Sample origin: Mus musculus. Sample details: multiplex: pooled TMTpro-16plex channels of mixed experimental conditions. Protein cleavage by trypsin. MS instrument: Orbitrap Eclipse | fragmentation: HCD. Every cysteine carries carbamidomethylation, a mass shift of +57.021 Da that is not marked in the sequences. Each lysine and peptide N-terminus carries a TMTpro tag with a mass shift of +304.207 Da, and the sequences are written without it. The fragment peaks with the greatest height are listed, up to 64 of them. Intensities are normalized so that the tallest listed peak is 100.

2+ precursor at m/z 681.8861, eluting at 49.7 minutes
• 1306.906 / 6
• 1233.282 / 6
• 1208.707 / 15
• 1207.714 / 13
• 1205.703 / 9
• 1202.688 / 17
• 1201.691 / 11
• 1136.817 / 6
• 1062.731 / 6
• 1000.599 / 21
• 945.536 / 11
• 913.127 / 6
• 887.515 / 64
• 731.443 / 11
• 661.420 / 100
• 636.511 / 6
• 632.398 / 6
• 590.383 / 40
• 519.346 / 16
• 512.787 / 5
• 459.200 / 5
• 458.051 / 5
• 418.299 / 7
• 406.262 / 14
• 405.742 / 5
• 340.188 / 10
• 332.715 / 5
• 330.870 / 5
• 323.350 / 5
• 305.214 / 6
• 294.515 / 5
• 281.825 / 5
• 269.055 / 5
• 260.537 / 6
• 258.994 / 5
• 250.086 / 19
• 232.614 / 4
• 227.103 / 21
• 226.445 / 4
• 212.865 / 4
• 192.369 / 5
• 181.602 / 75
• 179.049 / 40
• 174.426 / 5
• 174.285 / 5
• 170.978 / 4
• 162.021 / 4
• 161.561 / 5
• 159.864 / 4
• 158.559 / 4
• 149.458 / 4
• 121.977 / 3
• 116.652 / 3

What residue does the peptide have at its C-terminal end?
Cysteine, symbol C.

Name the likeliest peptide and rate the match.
{"TIAAPELLAC": "high"}

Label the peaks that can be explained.
y1	179.049
int. PE	227.103
y2	250.086
intact tag	305.214
int. PEL	340.188
b1	406.262
b2	519.346
b3	590.383
b4	661.420
b6	887.515
b7	1000.599

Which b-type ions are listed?
b1, b2, b3, b4, b6 and b7.

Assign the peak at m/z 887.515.
The peak at m/z 887.515 is the ion b6, which here means the first 6 residues (TIAAPE), charge 1+.

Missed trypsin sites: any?
None.